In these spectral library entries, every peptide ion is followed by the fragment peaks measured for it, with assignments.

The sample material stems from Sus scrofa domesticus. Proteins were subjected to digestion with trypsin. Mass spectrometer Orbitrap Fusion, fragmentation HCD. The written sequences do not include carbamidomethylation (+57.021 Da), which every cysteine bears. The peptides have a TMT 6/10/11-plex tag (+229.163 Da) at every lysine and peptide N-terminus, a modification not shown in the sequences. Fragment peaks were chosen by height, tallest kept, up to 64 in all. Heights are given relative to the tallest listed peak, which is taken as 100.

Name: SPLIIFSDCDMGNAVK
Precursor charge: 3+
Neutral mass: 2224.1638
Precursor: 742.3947
#m/e;int [%];assignment
101.071;9;
110.071;10;
120.081;34;imm(F)
173.491;43;
175.119;10;
201.123;7;
230.170;72;whole tag
235.119;12;
248.180;18;
276.065;8;
317.202;13;b(1)
335.150;11;
343.254;11;
376.275;100;y(1)
447.313;9;
470.779;10;
475.344;40;y(2)
489.359;10;
493.289;14;
499.345;9;a(3)
505.318;11;
517.292;10;
525.289;34;
527.337;33;b(3)
527.821;13;
546.381;24;y(3)
549.832;10;
581.829;13;
592.250;10;
595.850;12;
612.427;14;a(4)
625.346;13;
631.324;9;
640.422;83;b(4)
643.381;7;
644.376;16;
644.878;22;
648.372;7;
657.376;12;
660.424;13;y(4)
680.371;8;
680.871;8;
681.378;11;
689.376;48;
691.317;10;
700.416;11;y(5)-NH3
717.379;12;
717.445;25;y(5)
744.407;14;
745.917;13;
753.506;60;b(5)
762.354;16;
786.401;9;
804.411;20;
816.435;8;
857.493;13;
891.396;8;
900.573;15;b(6)
917.494;15;
940.549;17;
1000.528;7;
1020.437;14;
1053.628;11;
1119.507;9;
Conf.: 99%